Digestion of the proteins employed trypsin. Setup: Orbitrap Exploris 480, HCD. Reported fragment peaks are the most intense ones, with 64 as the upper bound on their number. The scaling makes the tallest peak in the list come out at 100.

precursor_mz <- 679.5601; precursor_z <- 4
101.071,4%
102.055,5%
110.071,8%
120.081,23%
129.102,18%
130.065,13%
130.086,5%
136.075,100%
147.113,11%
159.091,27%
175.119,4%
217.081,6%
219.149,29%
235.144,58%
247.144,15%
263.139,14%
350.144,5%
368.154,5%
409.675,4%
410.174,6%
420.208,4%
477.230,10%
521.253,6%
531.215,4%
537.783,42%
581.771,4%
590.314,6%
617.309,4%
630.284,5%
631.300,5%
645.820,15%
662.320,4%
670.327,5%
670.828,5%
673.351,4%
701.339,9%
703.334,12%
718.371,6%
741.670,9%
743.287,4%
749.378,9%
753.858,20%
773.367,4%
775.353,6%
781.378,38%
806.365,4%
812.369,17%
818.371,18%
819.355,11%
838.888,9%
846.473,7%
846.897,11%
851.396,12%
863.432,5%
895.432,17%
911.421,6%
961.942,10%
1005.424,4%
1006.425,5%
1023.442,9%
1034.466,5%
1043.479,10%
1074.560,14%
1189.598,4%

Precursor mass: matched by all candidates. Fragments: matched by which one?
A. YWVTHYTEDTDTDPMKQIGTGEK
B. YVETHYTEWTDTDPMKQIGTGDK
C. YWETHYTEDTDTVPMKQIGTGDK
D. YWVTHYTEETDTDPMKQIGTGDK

The answer is YVETHYTEWTDTDPMKQIGTGDK, option B.

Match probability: 0.99
Assignments: 136.075 immonium Y, 235.144 a(2), 537.783 y(10)^2, 159.091 immonium W, 753.858 y(14)^2, 129.102 y(1)-H2O, 818.371 y(21)^3, 645.820 y(12)^2, 1074.560 y(10), 263.139 b(2), 851.396 y(22)^3, 703.334 y(13)^2, 147.113 y(1), 846.897 y(15)^2, 1043.479 y(18)^2, 477.230 y(5), 961.942 y(17)^2, 1023.442 b(8), 741.670 y(19)^3, 701.339 y(7)-NH3, 110.071 immonium H, 846.473 y(8), 718.371 y(7), 911.421 y(16)^2, 775.353 y(20)^3, 217.081 int. TD, 590.314 y(6), 1006.425 b(8)-H2O+i, 368.154 int. ETH, 102.055 immonium E, 630.284 b(5), 1034.466 y(18)-H2O^2, 350.144 int. ETH-H2O, 130.086 y(1)-NH3, 1005.424 b(8)-H2O, 581.771 y(20)^4, 420.208 y(4), 101.071 immonium Q, 531.215 int. ETHY